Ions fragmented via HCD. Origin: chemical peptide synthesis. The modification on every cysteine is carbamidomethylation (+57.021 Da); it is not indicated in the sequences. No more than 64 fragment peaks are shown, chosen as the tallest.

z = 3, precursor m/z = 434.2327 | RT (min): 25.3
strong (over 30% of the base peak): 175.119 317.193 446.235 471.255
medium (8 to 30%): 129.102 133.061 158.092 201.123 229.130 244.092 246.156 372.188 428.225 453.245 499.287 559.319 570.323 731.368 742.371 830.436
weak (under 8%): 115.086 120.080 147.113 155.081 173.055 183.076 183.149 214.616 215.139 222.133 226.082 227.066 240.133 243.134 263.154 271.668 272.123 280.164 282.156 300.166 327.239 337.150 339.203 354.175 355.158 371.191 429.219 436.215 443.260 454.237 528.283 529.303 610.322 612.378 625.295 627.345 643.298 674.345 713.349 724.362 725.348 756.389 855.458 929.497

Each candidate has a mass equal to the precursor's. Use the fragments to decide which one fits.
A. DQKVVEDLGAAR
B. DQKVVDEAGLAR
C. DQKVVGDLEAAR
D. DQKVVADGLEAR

Answer: C
The number of matched b and y ions is 11 for A, 10 for B, 18 for C and 11 for D.

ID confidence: confident
Fragment assignments:
158.092: y1-17
173.055: internal-GD
175.119: y1
214.616: y4-18^2+
215.139: internal-LE-28
226.082: b2-18
227.066: b2-17
229.130: y2-17
243.134: internal-LE
244.092: b2
246.156: y2
272.123: internal-VGD
280.164: y5^2+
300.166: y3-17
317.193: y3
327.239: internal-KVV
354.175: b3-18
355.158: b3-17
371.191: internal-VVGD
372.188: b3
428.225: y4-18
443.260: a4
446.235: y4
453.245: b4-18
471.255: b4
529.303: y10^2+
559.319: y5
570.323: b5
610.322: b6-17
627.345: b6
674.345: y6
724.362: b7-18
725.348: b7-17
731.368: y7
742.371: b7
830.436: y8
855.458: b8
929.497: y9